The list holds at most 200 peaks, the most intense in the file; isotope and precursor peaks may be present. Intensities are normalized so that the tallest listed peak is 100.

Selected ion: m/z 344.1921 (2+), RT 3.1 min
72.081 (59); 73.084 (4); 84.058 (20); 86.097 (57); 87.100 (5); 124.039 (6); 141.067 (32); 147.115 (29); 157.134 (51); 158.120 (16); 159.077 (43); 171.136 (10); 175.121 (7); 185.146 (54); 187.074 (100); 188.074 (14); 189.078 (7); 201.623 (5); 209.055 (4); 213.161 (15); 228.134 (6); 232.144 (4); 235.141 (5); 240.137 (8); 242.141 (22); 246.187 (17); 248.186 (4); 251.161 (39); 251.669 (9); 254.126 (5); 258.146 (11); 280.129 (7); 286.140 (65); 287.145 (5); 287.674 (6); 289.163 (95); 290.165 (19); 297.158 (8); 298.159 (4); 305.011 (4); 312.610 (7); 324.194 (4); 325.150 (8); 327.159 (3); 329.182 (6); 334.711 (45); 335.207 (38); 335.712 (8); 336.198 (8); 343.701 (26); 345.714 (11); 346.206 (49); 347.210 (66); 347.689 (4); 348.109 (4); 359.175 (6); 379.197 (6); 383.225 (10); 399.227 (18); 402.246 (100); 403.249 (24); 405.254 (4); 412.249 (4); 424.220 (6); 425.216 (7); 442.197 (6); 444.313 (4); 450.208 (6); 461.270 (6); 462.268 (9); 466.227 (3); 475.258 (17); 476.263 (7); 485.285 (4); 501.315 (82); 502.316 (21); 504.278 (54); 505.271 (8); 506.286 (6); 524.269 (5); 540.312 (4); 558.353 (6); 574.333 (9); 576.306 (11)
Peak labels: y1 +R 175.12, y2 +G 232.14, y3 +G 289.16, y4 +I 402.25, y4++ 201.62, y5 +V 501.32, y5++ 251.16, b2 +GE 187.07, b3 +V 286.14, b4 +I 399.23, a2 159.08, a3 258.15, int(VI) 213.16, int(IGG) 228.13, immonium V 72.08, immonium L/I 86.10, immonium V iso1 73.08, immonium L/I iso1 87.10, b3 iso1 287.15, y3 iso1 290.17, y4 iso1 403.25, y5 iso1 502.32
Top hit: GEVIGGR
Confidence: high, 90%
PTMs: none; Molecular formula: C28H50N10O10; Precursor error: -2.2 ppm; Matched intensity: 48%; Neutral mass: 686.370 Da; Order not fixed by the main ion series: G1-E2

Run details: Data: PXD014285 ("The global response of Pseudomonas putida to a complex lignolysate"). Taxonomy: Pseudomonas putida KT2440. Recorded for this sample: strain: KT2440; material: cell pellet; time: 10 hours. Protease used: trypsin. The spectra were recorded on 6550 iFunnel Q-TOF LC/MS.